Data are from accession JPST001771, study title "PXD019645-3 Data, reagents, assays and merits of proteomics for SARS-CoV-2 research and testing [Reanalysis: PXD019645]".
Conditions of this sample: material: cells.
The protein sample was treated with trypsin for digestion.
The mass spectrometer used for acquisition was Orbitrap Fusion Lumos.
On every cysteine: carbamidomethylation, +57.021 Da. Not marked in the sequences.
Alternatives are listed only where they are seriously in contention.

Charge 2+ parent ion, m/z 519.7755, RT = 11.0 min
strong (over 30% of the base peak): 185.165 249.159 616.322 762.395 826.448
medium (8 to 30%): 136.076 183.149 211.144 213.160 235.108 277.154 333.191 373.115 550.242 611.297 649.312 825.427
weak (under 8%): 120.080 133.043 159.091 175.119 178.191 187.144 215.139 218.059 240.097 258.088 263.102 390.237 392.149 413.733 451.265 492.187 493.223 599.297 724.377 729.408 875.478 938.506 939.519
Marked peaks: 333.191 [y2], 493.223 [y3], 550.242 [y4], 649.312 [y5], 762.395 [y6], 875.478 [y7], 277.154 [b2], 390.237 [b3], 249.159 [a2], 133.043 [Imm-C(cam)], 136.076 [Imm-Y], 159.091 [Imm-W]
Top hit: YILVGCWK
ID confidence: 0.99
Modified residues: only the fixed ones
Mass error: -0.4 ppm
Share of listed intensity explained: 35%
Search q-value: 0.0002
Order not shown by the fragments: W7-K8